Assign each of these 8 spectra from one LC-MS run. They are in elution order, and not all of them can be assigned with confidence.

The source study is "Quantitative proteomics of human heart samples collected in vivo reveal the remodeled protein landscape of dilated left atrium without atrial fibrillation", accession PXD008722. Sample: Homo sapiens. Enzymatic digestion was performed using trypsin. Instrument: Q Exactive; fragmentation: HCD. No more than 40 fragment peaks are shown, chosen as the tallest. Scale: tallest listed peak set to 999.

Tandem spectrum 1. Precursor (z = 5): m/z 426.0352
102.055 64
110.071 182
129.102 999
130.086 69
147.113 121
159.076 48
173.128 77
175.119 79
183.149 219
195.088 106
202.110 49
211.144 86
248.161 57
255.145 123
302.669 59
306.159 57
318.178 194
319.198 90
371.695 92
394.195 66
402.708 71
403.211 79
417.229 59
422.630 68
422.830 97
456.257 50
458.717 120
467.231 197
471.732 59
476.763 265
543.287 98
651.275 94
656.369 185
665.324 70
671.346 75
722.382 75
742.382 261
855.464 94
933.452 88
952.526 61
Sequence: KKGHH[+15.9949]EAEIKPLAQSHATK (30%); KKGH[+15.9949]HEAEIKPLAQSHATK (30%); KKGH[+15.9949]HEAELKPLAQSHATK (15%)
Assigned peaks under the best match: 147.113 y1+, 248.161 y2+, 319.198 y3+, 456.257 y4+, 543.287 y5+, 671.346 y6+, 742.382 y7+, 371.695 y7++, 855.464 y8+, 952.526 y9+, 476.763 y9++, 318.178 y9+++, 129.102 b2++, 302.669 b5++, 402.708 b7++, 933.452 b8+, 467.231 b8++, 130.086 y1-NH3+, 394.195 b7-NH3++, 458.717 b8-NH3++, 422.630 p-NH3^5, 183.149 int(PL-CO), 195.088 int(GH), 211.144 int(PL), 102.055 immonium E, 110.071 immonium H, 422.830 p-NH3^5 M+1

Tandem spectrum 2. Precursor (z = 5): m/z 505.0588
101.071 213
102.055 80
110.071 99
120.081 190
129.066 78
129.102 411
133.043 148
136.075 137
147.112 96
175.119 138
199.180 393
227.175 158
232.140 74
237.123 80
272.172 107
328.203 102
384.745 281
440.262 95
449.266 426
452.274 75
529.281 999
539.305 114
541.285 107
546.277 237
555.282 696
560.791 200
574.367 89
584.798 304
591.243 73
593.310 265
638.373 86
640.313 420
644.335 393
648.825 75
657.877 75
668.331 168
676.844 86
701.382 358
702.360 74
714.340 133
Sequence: LLQKETHSDGPEQC[+57.0215]ELVQRPR with an M+1 precursor (90%)
Share of listed intensity explained: 62%; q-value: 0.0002; Source protein: Voltage-dependent calcium channel subunit alpha-2/delta-2 (CACNA2D2, Q9NY47); Residues: 1070-1090
Assigned peaks: 175.119 y1+, 272.172 y2+, 328.203 y5++, 384.745 y6++, 449.266 y7++, 529.281 y8++, 593.310 y9++, 227.175 b2+, 555.282 b10++, 668.331 b12++, 539.305 y4-NH3+, 638.373 y5-NH3+, 440.262 y7-H2O++, 584.798 y9-NH3++, 648.825 y10-H2O++, 546.277 b10-H2O++, 199.180 a2+, 101.071 immonium Q, 102.055 immonium E, 110.071 immonium H, 133.043 immonium C(cam)

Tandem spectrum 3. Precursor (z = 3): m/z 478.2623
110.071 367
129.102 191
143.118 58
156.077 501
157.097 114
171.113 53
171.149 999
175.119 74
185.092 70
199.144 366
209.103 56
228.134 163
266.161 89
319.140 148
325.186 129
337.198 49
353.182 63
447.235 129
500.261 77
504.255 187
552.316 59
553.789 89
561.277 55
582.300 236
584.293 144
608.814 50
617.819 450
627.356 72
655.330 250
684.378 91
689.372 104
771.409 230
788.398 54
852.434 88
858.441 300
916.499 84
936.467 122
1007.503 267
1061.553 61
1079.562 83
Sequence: VVAGVAN[-17.0265]ALAHKYH (70%)
Assigned peaks: 156.077 y1+, 319.140 y2+, 447.235 y3+, 584.293 y4+, 655.330 y5+, 936.467 y8+, 1007.503 y9+, 504.255 y9++, 553.789 y10++, 582.300 y11++, 617.819 y12++, 199.144 b2+, 171.149 a2+, 129.102 int(GV-CO), 143.118 int(VA-CO), 157.097 int(GV), 171.113 int(VA), 209.103 int(AH), 228.134 int(VAG), 266.161 int(HK), 337.198 int(AHK), 353.182 int(AN[-17.0265]AL), 500.261 int(AHKY), 110.071 immonium H

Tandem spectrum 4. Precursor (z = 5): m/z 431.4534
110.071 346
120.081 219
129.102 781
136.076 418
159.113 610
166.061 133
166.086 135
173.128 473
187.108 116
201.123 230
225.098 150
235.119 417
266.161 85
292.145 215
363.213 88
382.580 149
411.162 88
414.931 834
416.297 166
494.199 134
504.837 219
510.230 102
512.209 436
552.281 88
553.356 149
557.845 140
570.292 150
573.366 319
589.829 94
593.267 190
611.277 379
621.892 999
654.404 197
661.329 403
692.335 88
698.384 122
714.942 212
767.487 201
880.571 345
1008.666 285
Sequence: TSHGEVISVPHKIITHLRK with an M+1 precursor (99%)
Share of listed intensity explained: 79%; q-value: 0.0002; Source protein: Metaxin-1 (MTX1, Q13505); Residues: 207-225
Assigned peaks: 416.297 y3+, 553.356 y4+, 654.404 y5+, 767.487 y6+, 880.571 y7+, 1008.666 y8+, 504.837 y8++, 573.366 y9++, 382.580 y9+++, 621.892 y10++, 414.931 y10+++, 714.942 y12++, 512.209 b5+, 611.277 b6+, 129.102 y1-H2O+, 494.199 b5-H2O+, 593.267 b6-H2O+, 159.113 int(SV-CO), 173.128 int(IS-CO), 187.108 int(SV), 201.123 int(IS), 225.098 int(SH), 235.119 int(PH), 266.161 int(HK), 363.213 int(PHK), 411.162 int(SHGE), 110.071 immonium H

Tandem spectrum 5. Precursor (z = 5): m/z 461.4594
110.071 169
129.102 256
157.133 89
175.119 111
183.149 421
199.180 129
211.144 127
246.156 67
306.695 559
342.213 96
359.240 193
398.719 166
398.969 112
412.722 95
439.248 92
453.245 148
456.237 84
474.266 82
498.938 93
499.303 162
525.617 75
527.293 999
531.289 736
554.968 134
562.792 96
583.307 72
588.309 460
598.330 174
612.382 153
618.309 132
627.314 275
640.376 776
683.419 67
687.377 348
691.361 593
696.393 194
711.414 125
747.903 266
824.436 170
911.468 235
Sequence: ALRGEIAPLKENVSHVNDLAR with an M+1 precursor (99%)
Share of listed intensity explained: 77%; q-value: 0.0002; Source protein: Dystrophin (DMD, P11532); Residues: 2980-3000
Assigned peaks: 175.119 y1+, 246.156 y2+, 359.240 y3+, 474.266 y4+, 588.309 y5+, 687.377 y6+, 824.436 y7+, 412.722 y7++, 911.468 y8+, 456.237 y8++, 562.792 y10++, 627.314 y11++, 691.361 y12++, 747.903 y13++, 498.938 y13+++, 531.289 y14+++, 554.968 y15+++, 527.293 b5+, 640.376 b6+, 711.414 b7+, 342.213 y3-NH3+, 618.309 y11-H2O++, 157.133 a2+, 612.382 a6+, 683.419 a7+, 183.149 int(PL-CO), 211.144 int(PL), 110.071 immonium H

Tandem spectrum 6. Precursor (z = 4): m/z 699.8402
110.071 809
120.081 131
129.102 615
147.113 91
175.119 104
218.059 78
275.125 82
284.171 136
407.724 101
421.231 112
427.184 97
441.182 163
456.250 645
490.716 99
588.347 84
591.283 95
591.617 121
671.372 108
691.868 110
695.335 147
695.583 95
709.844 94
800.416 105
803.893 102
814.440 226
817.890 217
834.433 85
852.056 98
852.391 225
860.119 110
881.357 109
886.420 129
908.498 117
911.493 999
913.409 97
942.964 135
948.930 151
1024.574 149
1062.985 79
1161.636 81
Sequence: KLFEENKGMYHFDADAVEHLHHK with an M+1 precursor (90%)
Share of listed intensity explained: 42%; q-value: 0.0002; Source protein: Nebulette (NEBL, O76041); Residues: 306-328
Assigned peaks: 147.113 y1+, 284.171 y2+, 421.231 y3+, 671.372 y5+, 800.416 y6+, 709.844 y12++, 852.056 y21+++, 913.409 b15++, 948.930 b16++, 1062.985 b18++, 129.102 y1-H2O+, 695.335 p-NH3++++, 110.071 immonium H, 120.081 immonium F, 695.583 p-NH3++++ M+1, 852.391 y21+++ M+1

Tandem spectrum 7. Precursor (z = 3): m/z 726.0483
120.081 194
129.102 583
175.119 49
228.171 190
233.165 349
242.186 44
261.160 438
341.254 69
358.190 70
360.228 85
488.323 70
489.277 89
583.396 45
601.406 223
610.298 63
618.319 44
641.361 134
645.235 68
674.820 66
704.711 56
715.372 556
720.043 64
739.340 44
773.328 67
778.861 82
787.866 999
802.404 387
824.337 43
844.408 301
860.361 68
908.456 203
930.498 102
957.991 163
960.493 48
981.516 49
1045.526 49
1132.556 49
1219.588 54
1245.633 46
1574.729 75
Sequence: FLVKIPEESSDKSPETVNR with an M+1 precursor (99%)
Share of listed intensity explained: 84%; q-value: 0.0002; Source protein: Muscular LMNA-interacting protein (MLIP, Q5VWP3); Residues: 66-84
Assigned peaks: 175.119 y1+, 489.277 y4+, 618.319 y5+, 715.372 y6+, 358.190 y6++, 802.404 y7+, 930.498 y8+, 1045.526 y9+, 1132.556 y10+, 1219.588 y11+, 610.298 y11++, 674.820 y12++, 739.340 y13++, 1574.729 y14+, 787.866 y14++, 844.408 y15++, 908.456 y16++, 957.991 y17++, 261.160 b2+, 360.228 b3+, 488.323 b4+, 601.406 b5+, 1245.633 b11+, 778.861 y14-H2O++, 583.396 b5-H2O+, 233.165 a2+, 720.043 p-NH3+++, 228.171 int(VK), 242.186 int(KI), 341.254 int(LVK), 645.235 int(PEESSD), 120.081 immonium F

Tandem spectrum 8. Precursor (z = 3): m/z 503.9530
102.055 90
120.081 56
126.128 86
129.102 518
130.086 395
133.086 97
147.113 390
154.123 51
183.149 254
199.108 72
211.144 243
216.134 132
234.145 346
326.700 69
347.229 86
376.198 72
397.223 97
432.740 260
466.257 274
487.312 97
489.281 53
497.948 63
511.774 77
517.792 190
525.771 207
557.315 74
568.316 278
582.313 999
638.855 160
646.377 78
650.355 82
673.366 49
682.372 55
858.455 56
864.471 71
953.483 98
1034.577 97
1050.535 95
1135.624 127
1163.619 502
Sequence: no confident match